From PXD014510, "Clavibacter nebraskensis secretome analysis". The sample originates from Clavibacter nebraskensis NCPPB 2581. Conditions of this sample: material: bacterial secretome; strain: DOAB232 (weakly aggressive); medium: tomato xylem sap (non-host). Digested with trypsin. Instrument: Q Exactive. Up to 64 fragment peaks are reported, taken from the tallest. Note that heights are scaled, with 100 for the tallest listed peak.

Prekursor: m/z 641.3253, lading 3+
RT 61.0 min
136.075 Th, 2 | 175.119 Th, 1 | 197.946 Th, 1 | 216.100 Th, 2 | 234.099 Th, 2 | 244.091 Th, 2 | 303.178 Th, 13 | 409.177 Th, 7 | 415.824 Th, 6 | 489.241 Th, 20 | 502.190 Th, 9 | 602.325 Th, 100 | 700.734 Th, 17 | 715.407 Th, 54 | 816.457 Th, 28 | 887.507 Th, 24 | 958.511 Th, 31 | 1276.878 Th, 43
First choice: QSAYSGLAADAATLLADGAR
Probability: 90%
Next best: none
Theoretical neutral mass: 1920.9541 Da; Precursor error: -0.0 ppm; Intensity explained: 61%; Bond coverage: 7 of 19; Protein's organism: Clavibacter nebraskensis; Precursor neutral mass: 1920.954 Da; Order taken from the database: Q1-S2, A3-A12, A16-D17, G18-A19
Annotated peaks: 136.075 (immonium Y), 175.119 (y1), 216.100 (b2), 244.091 (int(ADG)), 303.178 (y3), 489.241 (y5), 602.325 (y6), 715.407 (y7), 816.457 (y8)